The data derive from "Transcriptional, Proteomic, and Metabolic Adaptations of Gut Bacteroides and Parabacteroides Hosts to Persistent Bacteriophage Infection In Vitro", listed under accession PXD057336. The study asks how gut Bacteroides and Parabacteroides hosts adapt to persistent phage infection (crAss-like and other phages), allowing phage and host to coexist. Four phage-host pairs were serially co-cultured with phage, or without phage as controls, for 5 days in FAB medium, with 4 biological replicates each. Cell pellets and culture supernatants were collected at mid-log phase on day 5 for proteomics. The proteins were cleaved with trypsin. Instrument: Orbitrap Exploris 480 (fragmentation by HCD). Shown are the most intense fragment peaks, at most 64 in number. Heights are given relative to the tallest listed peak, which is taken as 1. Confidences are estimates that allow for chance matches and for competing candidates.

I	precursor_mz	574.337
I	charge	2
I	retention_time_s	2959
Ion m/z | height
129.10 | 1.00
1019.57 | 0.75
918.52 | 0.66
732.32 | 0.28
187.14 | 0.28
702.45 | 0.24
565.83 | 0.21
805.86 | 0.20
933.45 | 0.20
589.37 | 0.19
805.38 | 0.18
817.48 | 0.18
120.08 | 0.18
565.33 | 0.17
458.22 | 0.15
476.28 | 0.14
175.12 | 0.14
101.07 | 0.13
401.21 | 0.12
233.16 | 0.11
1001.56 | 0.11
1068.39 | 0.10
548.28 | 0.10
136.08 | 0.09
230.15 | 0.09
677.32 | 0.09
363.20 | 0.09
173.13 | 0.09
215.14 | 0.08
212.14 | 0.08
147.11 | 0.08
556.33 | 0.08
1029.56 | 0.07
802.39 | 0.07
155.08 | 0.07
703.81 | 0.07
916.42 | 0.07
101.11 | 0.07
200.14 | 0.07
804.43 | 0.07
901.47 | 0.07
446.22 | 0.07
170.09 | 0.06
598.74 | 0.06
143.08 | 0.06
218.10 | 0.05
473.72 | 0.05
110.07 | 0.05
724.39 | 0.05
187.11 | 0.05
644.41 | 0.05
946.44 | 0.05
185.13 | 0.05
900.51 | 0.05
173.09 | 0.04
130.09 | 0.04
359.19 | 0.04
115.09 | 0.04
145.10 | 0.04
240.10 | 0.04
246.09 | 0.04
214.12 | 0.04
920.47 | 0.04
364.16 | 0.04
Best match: KTTDLLLSTR, probability 99%
PTMs: none; Explained intensity: 39%; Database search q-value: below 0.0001; Order not shown by the fragments: S8-T9
Fragment ions: 175.12 y(1) +R; 363.20 y(3) +ST; 476.28 y(4) +L; 589.37 y(5) +L; 702.45 y(6) +L; 817.48 y(7) +D; 918.52 y(8) +T; 1019.57 y(9) +T; 230.15 b(2) +KT; 446.22 b(4) +TD; 900.51 y(8)-H2O; 1001.56 y(9)-H2O; 212.14 b(2)-H2O; 101.11 a(1); 565.33 parent-H2O++; 565.83 parent-NH3++
Likely also present: TLQQEFPER [z=2] - 215.14 b(2); 401.21 y(3); 548.28 y(4); 677.32 y(5); 805.38 y(6); 933.45 y(7)